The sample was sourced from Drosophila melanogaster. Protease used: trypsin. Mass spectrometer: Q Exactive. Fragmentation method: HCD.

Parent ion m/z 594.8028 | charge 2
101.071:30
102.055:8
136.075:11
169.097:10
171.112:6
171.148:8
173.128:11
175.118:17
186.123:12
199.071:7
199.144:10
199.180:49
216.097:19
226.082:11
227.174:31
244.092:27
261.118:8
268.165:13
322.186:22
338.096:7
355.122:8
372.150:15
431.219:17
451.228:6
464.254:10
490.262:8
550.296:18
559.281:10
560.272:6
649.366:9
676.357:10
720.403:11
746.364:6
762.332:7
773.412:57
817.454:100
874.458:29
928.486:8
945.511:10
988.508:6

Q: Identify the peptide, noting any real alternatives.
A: NEQPAVVEFR (0.99)

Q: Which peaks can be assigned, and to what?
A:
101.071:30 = Imm-Q
102.055:8 = Imm-E
136.075:11 = ?
169.097:10 = internal-PA
171.112:6 = internal-AV
171.148:8 = internal-VV-28
173.128:11 = ?
175.118:17 = y1
186.123:12 = ?
199.071:7 = ?
199.144:10 = internal-VV
199.180:49 = ?
216.097:19 = a2
226.082:11 = b2-18
227.174:31 = ?
244.092:27 = b2
261.118:8 = ?
268.165:13 = internal-PAV
322.186:22 = y2
338.096:7 = ?
355.122:8 = b3-17
372.150:15 = b3
431.219:17 = ?
451.228:6 = y3
464.254:10 = y8-18(2+)
490.262:8 = ?
550.296:18 = y4
559.281:10 = ?
560.272:6 = ?
649.366:9 = y5
676.357:10 = ?
720.403:11 = y6
746.364:6 = ?
762.332:7 = ?
773.412:57 = ?
817.454:100 = y7
874.458:29 = ?
928.486:8 = y8-17
945.511:10 = y8
988.508:6 = ?

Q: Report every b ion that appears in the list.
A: b2 and b3.

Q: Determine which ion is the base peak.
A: m/z 817.454 is labelled y7, which refers to the last 7 residues (PAVVEFR), charge 1+.

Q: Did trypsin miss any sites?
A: No.